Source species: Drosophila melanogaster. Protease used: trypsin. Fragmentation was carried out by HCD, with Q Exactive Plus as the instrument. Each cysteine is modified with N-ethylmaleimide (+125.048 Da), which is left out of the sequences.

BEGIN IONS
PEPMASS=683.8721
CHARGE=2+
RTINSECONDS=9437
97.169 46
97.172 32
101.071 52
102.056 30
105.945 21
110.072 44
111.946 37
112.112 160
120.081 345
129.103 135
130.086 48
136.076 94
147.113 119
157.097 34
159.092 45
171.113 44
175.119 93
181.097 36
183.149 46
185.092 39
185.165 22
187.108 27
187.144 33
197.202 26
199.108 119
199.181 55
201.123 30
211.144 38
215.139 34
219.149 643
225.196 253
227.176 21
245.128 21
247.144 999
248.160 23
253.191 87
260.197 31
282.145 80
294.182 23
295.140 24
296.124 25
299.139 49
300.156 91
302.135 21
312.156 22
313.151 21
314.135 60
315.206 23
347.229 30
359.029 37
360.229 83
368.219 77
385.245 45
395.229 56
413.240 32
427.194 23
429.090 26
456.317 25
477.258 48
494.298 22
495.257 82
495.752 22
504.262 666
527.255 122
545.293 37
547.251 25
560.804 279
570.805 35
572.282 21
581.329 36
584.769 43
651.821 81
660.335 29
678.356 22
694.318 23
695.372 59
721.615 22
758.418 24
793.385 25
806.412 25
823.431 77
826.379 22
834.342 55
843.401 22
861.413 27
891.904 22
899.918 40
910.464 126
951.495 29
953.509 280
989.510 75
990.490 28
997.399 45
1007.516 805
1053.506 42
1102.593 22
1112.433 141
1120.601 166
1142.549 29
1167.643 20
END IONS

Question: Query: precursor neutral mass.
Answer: Take the m/z, subtract 1.00728, multiply what remains by 2, and you get 1365.730 Da.

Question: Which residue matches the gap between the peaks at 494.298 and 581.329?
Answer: Spacing 87.031 -> serine (S), residue mass 87.032.

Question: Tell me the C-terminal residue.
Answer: That is lysine (K).

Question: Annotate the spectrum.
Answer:
mz,ion
147.113,y1+
260.197,y2+
347.229,y3+
494.298,y4+
581.329,y5+
695.372,y6+
823.431,y7+
910.464,y8+
1007.516,y9+
504.262,y9++
1120.601,y10+
560.804,y10++
247.144,b2+
360.229,b3+
129.103,y1-H2O+
130.086,y1-NH3+
806.412,y7-NH3+
989.510,y9-H2O+
990.490,y9-NH3+
495.257,y9-H2O++
495.752,y9-NH3++
1102.593,y10-H2O+
219.149,a2+
157.097,internal-PS-CO
183.149,internal-LP-CO
185.092,internal-PS
201.123,internal-SI
211.144,internal-LP
295.140,internal-PSQ-H2O
313.151,internal-PSQ
427.194,internal-PSQN
101.071,imm. Q
120.081,imm. F

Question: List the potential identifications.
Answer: {"FVLPSQNSFSIK": 0.99}
Further peaks fit a co-eluting peptide: TPTIPTGYQIFK [z=2] - b2+ 199.108, y2+ 294.182, b3+ 300.156, b4+ 413.240, y8+ 953.509, y10+ 1167.643